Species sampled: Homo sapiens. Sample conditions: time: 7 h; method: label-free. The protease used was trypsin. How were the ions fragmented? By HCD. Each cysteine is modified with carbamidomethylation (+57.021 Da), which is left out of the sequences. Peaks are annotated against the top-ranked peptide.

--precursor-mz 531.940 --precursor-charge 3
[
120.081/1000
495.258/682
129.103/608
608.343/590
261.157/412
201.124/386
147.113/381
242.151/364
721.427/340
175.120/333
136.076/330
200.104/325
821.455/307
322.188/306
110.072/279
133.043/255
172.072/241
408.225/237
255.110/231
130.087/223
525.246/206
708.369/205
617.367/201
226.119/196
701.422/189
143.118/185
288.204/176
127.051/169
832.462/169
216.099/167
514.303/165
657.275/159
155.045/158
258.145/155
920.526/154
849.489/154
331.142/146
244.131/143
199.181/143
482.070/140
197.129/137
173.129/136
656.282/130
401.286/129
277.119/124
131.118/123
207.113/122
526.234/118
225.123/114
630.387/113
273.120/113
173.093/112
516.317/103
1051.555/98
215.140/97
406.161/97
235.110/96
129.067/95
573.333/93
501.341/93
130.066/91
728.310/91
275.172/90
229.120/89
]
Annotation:
147.11: y1
261.16: y2
408.23: y3
495.26: y4
608.34: y5
721.43: y6
849.49: y7
920.53: y8
1051.56: y9
172.07: b2
273.12: b3
129.10: y1-H2O
130.09: y1-NH3
244.13: y2-NH3
832.46: y7-NH3
155.05: b2-NH3
255.11: b3-H2O
525.25: b6-H2O
656.28: b7-H2O
728.31: b8-NH3
173.09: int TA
173.13: int LS-CO
200.10: int AQ
201.12: int LS
207.11: int SF-CO
216.10: int NT
235.11: int SF
242.15: int QI
331.14: int AQM
120.08: Imm-F
ID: GNTAAQMAQILSFNK
Probability correct: 99%
Alternatives: none
Monoisotopic mass: 1592.7981 Da | Explained intensity: 59% | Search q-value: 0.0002 | Species: Homo sapiens | Precursor neutral mass: 1592.798 Da